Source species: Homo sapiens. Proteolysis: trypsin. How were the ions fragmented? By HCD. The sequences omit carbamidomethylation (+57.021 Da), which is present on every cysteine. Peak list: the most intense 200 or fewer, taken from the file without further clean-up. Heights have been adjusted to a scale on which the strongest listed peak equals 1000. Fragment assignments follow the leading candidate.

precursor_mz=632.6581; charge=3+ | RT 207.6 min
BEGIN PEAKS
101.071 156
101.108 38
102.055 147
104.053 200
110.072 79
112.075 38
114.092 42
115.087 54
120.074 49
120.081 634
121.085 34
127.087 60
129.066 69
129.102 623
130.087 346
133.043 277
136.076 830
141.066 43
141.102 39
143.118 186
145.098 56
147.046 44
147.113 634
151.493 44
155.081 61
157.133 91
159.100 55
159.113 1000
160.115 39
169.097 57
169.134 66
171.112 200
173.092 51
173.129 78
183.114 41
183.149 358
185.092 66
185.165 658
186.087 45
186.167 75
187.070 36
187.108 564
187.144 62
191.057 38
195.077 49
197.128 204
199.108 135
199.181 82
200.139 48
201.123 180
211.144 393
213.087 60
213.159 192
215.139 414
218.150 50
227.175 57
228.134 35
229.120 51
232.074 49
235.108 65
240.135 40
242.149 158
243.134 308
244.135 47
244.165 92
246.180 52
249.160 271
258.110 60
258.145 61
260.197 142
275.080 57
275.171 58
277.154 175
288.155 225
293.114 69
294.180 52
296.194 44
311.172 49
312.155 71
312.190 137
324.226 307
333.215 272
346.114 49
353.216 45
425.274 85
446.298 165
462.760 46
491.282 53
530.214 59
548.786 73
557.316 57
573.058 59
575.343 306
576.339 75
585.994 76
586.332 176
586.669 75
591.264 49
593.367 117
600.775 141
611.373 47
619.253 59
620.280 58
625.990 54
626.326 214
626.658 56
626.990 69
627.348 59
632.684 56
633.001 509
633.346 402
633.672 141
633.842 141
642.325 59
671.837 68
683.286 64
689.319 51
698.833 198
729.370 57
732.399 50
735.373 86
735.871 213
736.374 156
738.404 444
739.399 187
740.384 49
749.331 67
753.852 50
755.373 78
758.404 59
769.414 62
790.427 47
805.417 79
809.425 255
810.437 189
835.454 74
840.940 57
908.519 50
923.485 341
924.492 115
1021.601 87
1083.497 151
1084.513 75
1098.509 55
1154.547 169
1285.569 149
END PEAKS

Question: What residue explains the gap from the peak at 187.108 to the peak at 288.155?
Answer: The step is 101.047; threonine (T) has residue mass 101.048 and matches it.

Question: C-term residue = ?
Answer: Lysine, K.

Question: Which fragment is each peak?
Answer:
y1 +K	147.11
y2 +V	246.18
y3 +S	333.22
y4 +L	446.30
y5 +E	575.34
y6 +Y	738.40
y7 +A	809.43
y8 +N	923.49
y9 +C	1083.50
y10 +A	1154.55
y11 +M	1285.57
b2 +SV	187.11
b3 +T	288.16
b6 +PLL	611.37
y1-H2O	129.10
y1-NH3	130.09
y4-NH3^2	215.14
b2-H2O	169.10
b6-H2O	593.37
a2	159.11
int(TPL-H2O)	294.18
int(TPL)	312.19
int(PLL)	324.23
int(TPLL)	425.27
immonium K	101.11
immonium E	102.06
immonium M	104.05
immonium C(cam)	133.04
immonium Y	136.08
a2 13C	160.12
y8 13C	924.49

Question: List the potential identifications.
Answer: SVTPLLMACNAYELSVK
Confidence: almost certain

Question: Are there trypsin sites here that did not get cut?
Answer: No, none.